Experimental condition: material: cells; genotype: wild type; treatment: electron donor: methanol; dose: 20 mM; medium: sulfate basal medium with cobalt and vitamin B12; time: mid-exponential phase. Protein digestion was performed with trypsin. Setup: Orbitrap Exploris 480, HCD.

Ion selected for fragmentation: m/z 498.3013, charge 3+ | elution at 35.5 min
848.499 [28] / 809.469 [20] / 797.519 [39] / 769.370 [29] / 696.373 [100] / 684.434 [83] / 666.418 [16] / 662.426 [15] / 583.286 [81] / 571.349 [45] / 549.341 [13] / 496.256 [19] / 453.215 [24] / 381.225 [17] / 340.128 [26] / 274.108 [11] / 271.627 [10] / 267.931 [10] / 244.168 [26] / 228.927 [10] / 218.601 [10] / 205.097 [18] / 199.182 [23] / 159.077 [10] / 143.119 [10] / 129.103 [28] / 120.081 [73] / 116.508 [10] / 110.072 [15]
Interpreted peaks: y2 (244.17) | y3 (381.23) | y4 (496.26) | y5 (583.29) | y6 (696.37) | b5 (571.35) | b6 (684.43) | b7 (797.52) | y1-H2O (129.10) | b6-H2O (666.42) | SDH internal (340.13) | LSDH internal (453.22) | immonium H (110.07)
Putative IDs:
#1 KTVLELLLSDHPK, 99%
Chemical formula: C68H117N17O20; Calculated monoisotopic mass: 1491.8661 Da; Matched intensity: 63%; Stretches of unproven order: K1-E5, P12-K13